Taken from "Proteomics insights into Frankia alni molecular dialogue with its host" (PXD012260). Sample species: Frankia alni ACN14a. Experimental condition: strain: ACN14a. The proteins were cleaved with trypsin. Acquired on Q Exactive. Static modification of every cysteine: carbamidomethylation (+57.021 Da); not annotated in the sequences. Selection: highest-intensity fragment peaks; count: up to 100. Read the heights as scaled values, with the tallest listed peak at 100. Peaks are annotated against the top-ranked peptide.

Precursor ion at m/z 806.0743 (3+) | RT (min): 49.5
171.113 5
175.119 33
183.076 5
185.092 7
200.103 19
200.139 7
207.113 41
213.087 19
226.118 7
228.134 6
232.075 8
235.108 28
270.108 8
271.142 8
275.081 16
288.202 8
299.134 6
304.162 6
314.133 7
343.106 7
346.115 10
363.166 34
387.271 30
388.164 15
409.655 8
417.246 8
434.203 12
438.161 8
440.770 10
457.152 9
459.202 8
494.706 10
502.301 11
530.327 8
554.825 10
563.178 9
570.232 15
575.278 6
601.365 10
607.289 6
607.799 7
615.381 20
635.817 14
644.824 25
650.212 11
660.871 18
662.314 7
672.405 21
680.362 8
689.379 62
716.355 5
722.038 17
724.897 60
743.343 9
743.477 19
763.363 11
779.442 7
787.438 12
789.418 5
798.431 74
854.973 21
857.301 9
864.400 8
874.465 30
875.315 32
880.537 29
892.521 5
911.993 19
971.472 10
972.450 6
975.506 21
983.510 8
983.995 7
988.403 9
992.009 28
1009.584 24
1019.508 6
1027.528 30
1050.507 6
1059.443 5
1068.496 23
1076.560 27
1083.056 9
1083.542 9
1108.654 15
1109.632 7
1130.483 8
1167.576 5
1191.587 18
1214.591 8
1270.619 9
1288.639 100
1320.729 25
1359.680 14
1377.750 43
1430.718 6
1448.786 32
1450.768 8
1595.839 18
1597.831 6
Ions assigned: y1+ = 175.119; y2+ = 288.202; y3+ = 387.271; y4+ = 502.301; y5+ = 615.381; y6+ = 743.477; y7+ = 880.537; y7++ = 440.770; y8+ = 1009.584; y9+ = 1108.654; y9++ = 554.825; y11+ = 1320.729; y11++ = 660.871; y12+ = 1377.750; y12++ = 689.379; y13+ = 1448.786; y13++ = 724.897; y14++ = 798.431; y15++ = 854.973; y16++ = 911.993; y17++ = 992.009; y18++ = 1027.528; b2+ = 235.108; b3+ = 363.166; b4+ = 434.203; y14-H2O++ = 789.418; a2+ = 207.113; PD-CO internal = 185.092; AQ internal = 200.103; NL-CO internal = 200.139; PD internal = 213.087; AGP internal = 226.118; NL internal = 228.134; AC internal = 232.075; GPD internal = 270.108; AQA internal = 271.142; CN internal = 275.081; ACN internal = 346.115; CNL internal = 388.164; ACNL internal = 459.202
Hits: {"YAQACNLFAGPDVEHKLDVLR": "99%"}
Elemental formula: C107H166N30O32S
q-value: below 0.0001
Protein match: Monooxygenase (FRAAL3435, Q0RK79)
Species: Frankia alni
Neutral mass: 2415.201 Da
Residues whose order the peaks leave open: Y1-A2, P11-D12